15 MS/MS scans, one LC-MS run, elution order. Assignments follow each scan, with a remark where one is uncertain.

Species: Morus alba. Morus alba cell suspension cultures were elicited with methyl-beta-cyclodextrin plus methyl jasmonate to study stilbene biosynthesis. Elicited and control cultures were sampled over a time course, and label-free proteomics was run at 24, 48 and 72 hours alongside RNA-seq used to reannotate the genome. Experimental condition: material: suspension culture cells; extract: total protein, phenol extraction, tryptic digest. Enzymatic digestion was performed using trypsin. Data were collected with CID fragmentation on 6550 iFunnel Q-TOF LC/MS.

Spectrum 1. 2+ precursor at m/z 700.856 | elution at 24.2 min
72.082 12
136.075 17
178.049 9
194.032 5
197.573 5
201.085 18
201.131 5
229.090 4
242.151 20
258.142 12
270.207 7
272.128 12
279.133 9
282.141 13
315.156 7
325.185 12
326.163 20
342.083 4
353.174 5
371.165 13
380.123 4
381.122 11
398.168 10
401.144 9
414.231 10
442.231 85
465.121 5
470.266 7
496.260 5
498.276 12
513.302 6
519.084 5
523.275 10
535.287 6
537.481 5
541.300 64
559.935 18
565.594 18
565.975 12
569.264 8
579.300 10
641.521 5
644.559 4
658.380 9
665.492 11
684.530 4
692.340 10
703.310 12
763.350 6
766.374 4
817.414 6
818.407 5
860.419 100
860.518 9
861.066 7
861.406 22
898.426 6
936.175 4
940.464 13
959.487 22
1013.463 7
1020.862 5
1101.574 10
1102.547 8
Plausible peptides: unknown

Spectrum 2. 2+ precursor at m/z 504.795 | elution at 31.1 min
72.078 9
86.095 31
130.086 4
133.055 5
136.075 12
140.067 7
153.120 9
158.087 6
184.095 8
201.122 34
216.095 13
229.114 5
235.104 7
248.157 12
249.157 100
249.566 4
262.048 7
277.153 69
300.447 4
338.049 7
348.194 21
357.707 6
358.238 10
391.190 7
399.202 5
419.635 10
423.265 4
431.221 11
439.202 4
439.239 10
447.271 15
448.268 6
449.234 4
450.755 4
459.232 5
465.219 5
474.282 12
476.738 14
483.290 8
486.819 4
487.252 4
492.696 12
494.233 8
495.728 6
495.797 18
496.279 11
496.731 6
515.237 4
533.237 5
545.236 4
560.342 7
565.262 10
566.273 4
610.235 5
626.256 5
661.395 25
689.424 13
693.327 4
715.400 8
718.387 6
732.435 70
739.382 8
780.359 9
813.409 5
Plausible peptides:
* YIATITK[Carbamyl]R 0.85
Peak labels: imm L/I 86.095 | imm Y 136.075 | a2 249.157 | b2 277.153 | b3 348.194 | y7^2+ 423.265 | b4-H2O 431.221 | y3 447.271 | b4 449.234 | precursor-H2O^2+ 495.797 | precursor-NH3^2+ 496.279 | y4 560.342 | y5 661.395 | y6-NH3 715.400 | y6 732.435

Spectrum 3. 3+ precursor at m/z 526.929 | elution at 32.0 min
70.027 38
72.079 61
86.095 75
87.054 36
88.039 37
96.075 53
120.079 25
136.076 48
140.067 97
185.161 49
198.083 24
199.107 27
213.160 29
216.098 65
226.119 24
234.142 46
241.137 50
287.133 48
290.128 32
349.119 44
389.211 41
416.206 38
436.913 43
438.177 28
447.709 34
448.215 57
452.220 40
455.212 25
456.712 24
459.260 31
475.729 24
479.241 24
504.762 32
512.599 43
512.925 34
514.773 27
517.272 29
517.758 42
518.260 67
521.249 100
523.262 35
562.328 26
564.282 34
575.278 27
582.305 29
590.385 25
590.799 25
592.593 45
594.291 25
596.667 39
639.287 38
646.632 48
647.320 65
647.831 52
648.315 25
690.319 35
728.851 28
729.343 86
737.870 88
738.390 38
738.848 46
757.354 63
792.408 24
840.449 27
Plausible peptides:
* NK[Carbamyl]NTALHYAAGYGR 0.35
Peak labels: imm L/I 86.095 | a1 87.054 | imm Y 136.076 | int(NTA) 287.133 | y8^2+ 447.709 | y4 452.220 | precursor-NH3^3+ 521.249 | y5 523.262 | b10^2+ 564.282 | y6 594.291 | y12^2+ 647.320 | y7 757.354

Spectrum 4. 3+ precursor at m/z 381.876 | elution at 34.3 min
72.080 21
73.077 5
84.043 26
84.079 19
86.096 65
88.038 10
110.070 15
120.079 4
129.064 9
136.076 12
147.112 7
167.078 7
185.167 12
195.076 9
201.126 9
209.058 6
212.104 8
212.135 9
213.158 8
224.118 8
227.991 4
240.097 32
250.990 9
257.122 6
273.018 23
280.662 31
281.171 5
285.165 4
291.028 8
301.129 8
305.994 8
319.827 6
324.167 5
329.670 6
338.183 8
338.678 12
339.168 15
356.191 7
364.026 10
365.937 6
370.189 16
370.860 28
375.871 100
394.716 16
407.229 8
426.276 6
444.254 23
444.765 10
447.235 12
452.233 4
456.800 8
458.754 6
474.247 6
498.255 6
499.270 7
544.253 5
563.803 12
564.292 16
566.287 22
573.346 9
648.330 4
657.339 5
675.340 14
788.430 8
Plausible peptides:
* QQVIN[Deamidated]LYHK 0.98
Peak labels: imm V 72.080 | imm Q-NH3 84.043 | imm L/I 86.096 | imm H 110.070 | imm Y 136.076 | y1 147.112 | int(VI) 213.158 | y3^2+ 224.118 | b2-NH3 240.097 | b2 257.122 | y4^2+ 280.662 | int(YH) 301.129 | y5-NH3^2+ 329.670 | y5^2+ 338.183 | b3-NH3 339.168 | b3 356.191 | precursor-H2O^3+ 375.871 | y6^2+ 394.716 | y7^2+ 444.254 | y3 447.235 | b5-H2O 566.287 | y5 675.340 | y6 788.430

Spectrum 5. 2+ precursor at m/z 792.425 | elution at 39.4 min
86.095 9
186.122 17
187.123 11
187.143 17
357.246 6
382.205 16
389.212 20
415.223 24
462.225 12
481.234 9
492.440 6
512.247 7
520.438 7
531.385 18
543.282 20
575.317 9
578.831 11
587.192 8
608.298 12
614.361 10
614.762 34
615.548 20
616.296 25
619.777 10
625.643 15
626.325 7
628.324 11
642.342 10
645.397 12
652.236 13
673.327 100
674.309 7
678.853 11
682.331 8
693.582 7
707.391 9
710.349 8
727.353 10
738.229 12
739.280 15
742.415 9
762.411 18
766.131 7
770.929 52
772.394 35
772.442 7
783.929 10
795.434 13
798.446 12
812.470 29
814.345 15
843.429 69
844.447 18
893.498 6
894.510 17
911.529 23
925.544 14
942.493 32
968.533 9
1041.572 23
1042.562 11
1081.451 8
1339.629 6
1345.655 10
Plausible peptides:
* LNSGK[Carbamyl]VVAVGPGATDR 0.55
* [Carbamyl]-LNSGKVVAVGPGATDR 0.30
The doubt is over which residue is modified.
Peak labels for the first candidate: imm L/I 86.095 | y4 462.225 | b5 543.282 | a6 614.361 | y6 616.296 | b6 642.342 | y7 673.327 | y14^2+ 678.853 | y8 772.394 | precursor-NH3^2+ 783.929 | b8-NH3 795.434 | b8 812.470 | y9 843.429 | b9-H2O 893.498 | b9-NH3 894.510 | b9 911.529 | y10 942.493 | b10 968.533 | y11 1041.572

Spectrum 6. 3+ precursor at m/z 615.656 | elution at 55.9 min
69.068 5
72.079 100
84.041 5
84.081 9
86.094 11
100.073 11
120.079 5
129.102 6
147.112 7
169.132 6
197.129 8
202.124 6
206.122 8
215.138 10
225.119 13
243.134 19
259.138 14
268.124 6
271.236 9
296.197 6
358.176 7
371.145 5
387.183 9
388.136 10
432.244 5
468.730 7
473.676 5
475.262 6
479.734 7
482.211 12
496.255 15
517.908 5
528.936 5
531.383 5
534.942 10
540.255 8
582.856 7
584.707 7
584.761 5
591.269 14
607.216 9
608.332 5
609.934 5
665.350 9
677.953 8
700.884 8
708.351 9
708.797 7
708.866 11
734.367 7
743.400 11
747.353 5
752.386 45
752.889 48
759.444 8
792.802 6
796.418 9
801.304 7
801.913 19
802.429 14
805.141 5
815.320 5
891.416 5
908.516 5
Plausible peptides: no reliable match

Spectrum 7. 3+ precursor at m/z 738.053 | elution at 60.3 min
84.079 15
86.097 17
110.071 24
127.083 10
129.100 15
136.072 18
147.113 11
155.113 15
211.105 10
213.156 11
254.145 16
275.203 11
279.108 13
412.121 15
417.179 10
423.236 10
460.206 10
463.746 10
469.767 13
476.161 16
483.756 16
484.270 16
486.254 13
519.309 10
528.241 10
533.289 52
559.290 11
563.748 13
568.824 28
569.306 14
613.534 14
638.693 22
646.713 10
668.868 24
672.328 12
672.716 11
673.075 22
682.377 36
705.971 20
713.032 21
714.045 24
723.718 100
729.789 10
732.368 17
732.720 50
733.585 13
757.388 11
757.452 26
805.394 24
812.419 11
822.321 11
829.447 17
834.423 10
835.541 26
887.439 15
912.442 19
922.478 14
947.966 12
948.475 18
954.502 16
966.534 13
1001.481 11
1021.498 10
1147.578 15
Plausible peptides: no peptide assigned

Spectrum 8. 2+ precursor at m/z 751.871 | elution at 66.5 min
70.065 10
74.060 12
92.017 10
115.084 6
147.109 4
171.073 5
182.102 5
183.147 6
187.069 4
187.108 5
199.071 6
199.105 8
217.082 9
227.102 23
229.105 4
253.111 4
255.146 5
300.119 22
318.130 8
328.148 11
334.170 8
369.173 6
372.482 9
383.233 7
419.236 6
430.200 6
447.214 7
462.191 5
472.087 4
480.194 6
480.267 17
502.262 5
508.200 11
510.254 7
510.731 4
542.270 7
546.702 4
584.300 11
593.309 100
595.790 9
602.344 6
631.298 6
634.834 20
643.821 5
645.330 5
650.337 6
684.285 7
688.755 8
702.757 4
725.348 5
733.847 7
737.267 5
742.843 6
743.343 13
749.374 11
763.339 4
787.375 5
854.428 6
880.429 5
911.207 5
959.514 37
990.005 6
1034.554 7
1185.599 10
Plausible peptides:
* ESTPEPLCQVMLR 0.65
Peak labels: imm P 70.065 | imm T 74.060 | b2-H2O 199.071 | b2 217.082 | int(PE) 227.102 | b3-H2O 300.119 | b3 318.130 | int(TPE) 328.148 | y3 419.236 | y8^2+ 480.267 | y10-H2O^2+ 584.300 | y10^2+ 593.309 | y11-H2O^2+ 634.834 | y11^2+ 643.821 | precursor-NH3^2+ 743.343 | y6 749.374 | y8 959.514 | y10 1185.599

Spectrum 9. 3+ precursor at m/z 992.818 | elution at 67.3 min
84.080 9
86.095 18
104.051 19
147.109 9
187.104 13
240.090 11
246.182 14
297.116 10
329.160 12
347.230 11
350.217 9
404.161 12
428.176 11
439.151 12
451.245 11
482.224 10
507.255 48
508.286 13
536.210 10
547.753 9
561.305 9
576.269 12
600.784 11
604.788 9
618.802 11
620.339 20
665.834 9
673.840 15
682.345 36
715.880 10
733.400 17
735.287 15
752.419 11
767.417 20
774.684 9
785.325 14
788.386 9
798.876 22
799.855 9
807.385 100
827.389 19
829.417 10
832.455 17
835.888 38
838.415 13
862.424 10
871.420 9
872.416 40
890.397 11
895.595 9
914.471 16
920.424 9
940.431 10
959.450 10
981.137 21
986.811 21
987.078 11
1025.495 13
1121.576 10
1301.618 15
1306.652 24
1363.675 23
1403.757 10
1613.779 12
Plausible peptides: no reliable match

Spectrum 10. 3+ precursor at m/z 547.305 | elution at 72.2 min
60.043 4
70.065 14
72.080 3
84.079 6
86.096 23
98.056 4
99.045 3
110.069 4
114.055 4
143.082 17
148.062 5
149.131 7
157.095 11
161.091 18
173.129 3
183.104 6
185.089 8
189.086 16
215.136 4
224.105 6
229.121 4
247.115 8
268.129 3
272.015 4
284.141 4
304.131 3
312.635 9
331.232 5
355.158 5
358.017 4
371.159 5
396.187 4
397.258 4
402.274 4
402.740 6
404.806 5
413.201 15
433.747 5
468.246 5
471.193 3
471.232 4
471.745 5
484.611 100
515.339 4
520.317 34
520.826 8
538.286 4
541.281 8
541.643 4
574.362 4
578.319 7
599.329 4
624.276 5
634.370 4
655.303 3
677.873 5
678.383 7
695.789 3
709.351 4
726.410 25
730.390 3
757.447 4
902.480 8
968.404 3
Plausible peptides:
* STPSIDPGKLENLLR 0.75
Peak labels: imm S 60.043 | imm P 70.065 | imm K-NH3 84.079 | imm L/I 86.096 | a2 161.091 | b2 189.086 | b3-H2O 268.129 | b4-H2O 355.158 | int(PSID) 413.201 | b5-H2O 468.246 | y13^3+ 484.611 | y9^2+ 520.317 | y11^2+ 634.370 | y13^2+ 726.410 | y6 757.447

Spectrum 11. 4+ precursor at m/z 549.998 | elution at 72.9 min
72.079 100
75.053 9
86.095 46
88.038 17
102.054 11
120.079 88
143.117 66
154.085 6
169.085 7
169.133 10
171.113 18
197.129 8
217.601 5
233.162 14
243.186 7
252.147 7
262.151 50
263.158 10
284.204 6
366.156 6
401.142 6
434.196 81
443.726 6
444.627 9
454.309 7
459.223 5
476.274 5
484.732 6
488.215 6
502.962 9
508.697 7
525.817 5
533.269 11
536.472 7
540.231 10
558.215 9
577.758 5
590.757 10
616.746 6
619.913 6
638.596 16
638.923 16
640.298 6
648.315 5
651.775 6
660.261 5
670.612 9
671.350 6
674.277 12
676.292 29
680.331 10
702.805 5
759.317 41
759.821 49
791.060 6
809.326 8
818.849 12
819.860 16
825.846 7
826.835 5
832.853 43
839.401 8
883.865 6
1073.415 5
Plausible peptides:
* GILGYTEEDVVSTDFVGDSR and a calcium ion in place of two protons (+37.947 Da), position not fixed by the fragments 0.40
Peak labels: imm V 72.079 | imm L/I 86.095 | imm D 88.038 | imm E 102.054 | imm F 120.079 | a2 143.117 | b2 171.113 | y4^2+ 217.601 | y2 262.151 | y4 434.196 | y5 533.269 | y12-NH3^2+ 640.298 | y6 680.331

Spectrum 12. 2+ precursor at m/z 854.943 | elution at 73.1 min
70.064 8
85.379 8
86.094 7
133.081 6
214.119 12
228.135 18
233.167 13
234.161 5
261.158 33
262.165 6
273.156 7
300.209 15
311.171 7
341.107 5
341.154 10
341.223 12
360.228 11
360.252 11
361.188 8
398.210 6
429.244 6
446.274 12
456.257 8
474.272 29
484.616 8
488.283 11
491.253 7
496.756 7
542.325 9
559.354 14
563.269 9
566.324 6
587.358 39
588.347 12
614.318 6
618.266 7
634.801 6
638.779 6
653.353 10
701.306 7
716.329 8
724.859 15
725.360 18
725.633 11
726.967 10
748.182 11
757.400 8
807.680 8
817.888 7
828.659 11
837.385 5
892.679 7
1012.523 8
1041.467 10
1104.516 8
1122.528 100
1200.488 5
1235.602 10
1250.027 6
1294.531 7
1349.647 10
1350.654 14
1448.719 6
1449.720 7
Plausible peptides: no peptide assigned

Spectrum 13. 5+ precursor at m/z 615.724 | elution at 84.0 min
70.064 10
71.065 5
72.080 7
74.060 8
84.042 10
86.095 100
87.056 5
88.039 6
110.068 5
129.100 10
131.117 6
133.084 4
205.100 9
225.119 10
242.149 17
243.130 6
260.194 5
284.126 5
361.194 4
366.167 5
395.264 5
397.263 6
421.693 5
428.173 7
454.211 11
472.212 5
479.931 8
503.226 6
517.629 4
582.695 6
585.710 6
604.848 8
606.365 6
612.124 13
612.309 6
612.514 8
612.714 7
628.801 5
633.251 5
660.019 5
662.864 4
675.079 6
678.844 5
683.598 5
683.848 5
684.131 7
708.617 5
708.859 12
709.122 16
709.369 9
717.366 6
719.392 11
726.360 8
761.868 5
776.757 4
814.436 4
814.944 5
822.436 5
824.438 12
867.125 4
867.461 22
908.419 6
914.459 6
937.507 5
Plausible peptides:
* LQTMEQQVHLQDALNDALKEEIQHLK at M+2 0.55
Peak labels: imm V 72.080 | y1^2+ 74.060 | imm L/I 86.095 | imm N 87.056 | imm D 88.039 | imm H 110.068 | b2-NH3 225.119 | b2 242.149 | y2 260.194 | y3 397.263 | y12^3+ 479.931 | y13^3+ 517.629 | y10^2+ 604.848 | y17^3+ 660.019 | y12^2+ 719.392 | b12^2+ 726.360 | b13^2+ 761.868 | y22^3+ 867.125 | y22^3+ 13C 867.461

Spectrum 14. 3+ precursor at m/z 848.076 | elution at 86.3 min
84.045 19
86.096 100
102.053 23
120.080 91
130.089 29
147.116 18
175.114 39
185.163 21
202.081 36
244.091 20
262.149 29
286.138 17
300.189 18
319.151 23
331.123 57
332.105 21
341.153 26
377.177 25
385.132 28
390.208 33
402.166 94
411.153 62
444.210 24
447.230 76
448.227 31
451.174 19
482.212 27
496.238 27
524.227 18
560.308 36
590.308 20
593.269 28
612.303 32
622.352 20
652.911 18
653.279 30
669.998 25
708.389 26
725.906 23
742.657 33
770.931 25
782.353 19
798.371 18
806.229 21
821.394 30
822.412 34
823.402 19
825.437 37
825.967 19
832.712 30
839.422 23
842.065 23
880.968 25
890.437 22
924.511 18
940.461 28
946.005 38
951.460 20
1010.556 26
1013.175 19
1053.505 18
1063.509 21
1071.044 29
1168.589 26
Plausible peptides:
* SNEAPITQVDLSTFSEDFIGQSR at M+1 0.99
Peak labels: imm E-H2O 84.045 | imm L/I 86.096 | imm E 102.053 | imm F 120.080 | b2 202.081 | int(NE) 244.091 | y2 262.149 | b3 331.123 | int(SED) 332.105 | b4-NH3 385.132 | y3 390.208 | b4 402.166 | int(TQVD) 444.210 | y4 447.230 | y5 560.308 | y10^2+ 593.269 | b6 612.303 | y7 822.412 | b8-H2O 823.402 | precursor-NH3^3+ 842.065 | b9 940.461 | y8 951.460 | b11 1168.589

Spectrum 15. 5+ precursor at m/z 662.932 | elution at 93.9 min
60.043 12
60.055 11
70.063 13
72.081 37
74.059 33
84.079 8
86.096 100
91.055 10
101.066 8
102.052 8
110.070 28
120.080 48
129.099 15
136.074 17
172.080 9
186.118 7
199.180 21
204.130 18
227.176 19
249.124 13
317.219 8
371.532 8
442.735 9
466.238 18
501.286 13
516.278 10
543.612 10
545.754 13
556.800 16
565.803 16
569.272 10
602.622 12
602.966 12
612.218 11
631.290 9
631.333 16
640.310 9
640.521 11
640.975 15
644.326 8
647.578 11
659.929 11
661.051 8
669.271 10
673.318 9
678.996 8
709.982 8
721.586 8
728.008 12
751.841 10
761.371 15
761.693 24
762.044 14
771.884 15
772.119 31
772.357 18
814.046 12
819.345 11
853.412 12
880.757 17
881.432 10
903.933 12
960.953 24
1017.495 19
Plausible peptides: no confident match